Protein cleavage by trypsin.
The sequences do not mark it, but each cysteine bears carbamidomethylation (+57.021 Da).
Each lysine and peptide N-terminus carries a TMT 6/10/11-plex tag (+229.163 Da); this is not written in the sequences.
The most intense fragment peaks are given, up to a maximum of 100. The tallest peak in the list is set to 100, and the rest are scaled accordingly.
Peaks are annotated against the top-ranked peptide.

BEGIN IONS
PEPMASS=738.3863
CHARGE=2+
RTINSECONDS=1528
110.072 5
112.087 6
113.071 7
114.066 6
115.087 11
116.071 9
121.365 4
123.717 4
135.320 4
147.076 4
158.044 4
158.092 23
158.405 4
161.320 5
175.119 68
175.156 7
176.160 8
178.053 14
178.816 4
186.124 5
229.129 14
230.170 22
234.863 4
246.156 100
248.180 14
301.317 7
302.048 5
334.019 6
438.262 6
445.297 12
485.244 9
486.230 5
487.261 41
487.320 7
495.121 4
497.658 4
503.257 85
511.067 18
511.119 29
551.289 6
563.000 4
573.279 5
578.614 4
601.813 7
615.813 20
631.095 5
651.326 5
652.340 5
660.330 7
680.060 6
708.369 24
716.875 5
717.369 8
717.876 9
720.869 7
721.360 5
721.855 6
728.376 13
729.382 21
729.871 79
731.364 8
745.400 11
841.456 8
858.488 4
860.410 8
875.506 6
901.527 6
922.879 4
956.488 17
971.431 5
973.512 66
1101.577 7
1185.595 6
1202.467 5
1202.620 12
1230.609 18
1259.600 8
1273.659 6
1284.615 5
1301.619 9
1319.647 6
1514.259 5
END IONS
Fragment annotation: 175.119 [y1 +R] | 246.156 [y2 +A] | 503.257 [y4 +QE] | 731.364 [y6 +LD] | 860.410 [y7 +E] | 573.279 [y9^2 +RE] | 487.320 [b2 +TR] | 745.400 [b4 +EE] | 858.488 [b5 +L] | 973.512 [b6 +D] | 487.261 [b6^2] | 1101.577 [b7 +Q] | 551.289 [b7^2] | 1230.609 [b8 +E] | 615.813 [b8^2] | 651.326 [b9^2 +A] | 158.092 [y1-NH3] | 229.129 [y2-NH3] | 485.244 [y4-H2O] | 486.230 [y4-NH3] | 971.431 [y8-H2O] | 728.376 [b4-NH3] | 841.456 [b5-NH3] | 956.488 [b6-NH3] | 1284.615 [b9-NH3] | 1202.620 [a8] | 729.382 [prec-H2O^2] | 729.871 [prec-NH3^2] | 112.087 [imm(R-NH3)] | 230.170 [whole tag]
Best candidate: TREELDQEAR - very high
Chemical formula: C57[13C]4H103N18[15N]O23
Error: +0.1 ppm
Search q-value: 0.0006
Neutral mass: 1474.758 Da
Stretches of unproven order: none